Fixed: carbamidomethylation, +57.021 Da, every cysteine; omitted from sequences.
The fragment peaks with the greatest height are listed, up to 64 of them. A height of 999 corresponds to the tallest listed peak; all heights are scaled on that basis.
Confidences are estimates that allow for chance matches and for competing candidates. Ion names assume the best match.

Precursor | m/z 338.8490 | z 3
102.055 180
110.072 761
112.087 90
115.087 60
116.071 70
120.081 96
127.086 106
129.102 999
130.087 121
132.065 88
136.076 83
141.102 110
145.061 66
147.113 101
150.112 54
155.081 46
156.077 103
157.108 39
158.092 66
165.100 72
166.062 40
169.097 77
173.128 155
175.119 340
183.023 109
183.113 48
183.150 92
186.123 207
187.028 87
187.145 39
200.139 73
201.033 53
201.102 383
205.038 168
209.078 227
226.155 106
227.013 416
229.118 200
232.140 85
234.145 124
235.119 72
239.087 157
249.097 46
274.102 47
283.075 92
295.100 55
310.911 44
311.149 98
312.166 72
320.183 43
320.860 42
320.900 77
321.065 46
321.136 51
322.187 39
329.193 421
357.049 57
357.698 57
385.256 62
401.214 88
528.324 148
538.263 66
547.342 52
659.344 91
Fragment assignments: y3 (329.193); y1 (175.119); a2 (186.123); immonium E (102.055); y5 (528.324); immonium R-NH3 (112.087); y8++ (401.214); y2 (232.140); y3++ (165.100); y3-NH3 (312.166); y1-NH3 (158.092); y7++ (357.698); y6-H2O++ (320.183); y1-H2O (157.108)
Likeliest peptide: NVSGEAKPGR (prob. 0.99)
Formula: C41H71N15O15
Calculated monoisotopic mass: 1013.5254 Da
Precursor mass error: -0.2 ppm
Matched intensity: 23%
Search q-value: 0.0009
Measured neutral mass: 1013.525 Da
Residues whose order the peaks leave open: N1-V2, G4-E5, A6-K7

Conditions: The sample analysed here came from Arabidopsis thaliana. The protease here was trypsin. Instrument: Q Exactive Plus; fragmentation: HCD.